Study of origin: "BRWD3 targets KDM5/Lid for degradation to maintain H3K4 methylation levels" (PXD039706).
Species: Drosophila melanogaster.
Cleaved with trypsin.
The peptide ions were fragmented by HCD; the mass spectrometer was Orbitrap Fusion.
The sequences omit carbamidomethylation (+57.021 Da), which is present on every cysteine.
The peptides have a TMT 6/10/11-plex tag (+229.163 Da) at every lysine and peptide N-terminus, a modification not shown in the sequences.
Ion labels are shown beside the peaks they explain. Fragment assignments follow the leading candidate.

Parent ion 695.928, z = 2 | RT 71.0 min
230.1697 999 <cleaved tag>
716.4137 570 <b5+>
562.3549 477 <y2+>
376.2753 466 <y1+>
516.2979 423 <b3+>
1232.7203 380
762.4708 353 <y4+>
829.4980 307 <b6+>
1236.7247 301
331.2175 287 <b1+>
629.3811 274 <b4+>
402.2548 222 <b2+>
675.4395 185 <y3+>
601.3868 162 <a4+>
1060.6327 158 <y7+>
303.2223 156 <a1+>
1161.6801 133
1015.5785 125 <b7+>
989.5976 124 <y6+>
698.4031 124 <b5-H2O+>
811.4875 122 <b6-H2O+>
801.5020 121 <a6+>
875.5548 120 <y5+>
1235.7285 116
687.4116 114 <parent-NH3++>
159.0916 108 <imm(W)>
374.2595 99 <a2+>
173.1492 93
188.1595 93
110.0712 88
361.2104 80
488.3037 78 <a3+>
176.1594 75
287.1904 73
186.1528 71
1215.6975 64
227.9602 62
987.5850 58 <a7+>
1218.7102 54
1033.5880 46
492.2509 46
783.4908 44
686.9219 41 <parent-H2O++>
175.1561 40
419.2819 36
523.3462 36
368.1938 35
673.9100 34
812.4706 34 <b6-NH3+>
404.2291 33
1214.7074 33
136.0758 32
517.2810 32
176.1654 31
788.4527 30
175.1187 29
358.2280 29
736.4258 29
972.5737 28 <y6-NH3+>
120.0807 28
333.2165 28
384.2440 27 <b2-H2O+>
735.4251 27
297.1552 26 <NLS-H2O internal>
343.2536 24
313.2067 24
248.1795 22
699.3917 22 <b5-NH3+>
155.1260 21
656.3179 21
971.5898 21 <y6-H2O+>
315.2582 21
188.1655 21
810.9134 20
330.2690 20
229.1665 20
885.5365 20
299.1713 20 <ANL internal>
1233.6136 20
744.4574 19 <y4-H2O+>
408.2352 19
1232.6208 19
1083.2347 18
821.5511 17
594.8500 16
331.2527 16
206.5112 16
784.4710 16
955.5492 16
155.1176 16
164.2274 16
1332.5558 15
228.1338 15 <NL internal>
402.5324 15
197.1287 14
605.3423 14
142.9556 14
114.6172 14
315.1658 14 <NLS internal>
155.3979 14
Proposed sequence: TANLSLWK - 0.99
Modified residues: only the fixed ones
Chemical formula: C59[13C]8H109N13[15N]2O16
Source protein: non-specific serine/threonine protein kinase (sti, M9PI41)
Position in protein: 878-885
Precursor neutral mass: 1389.841 Da
Order not shown by the fragments: none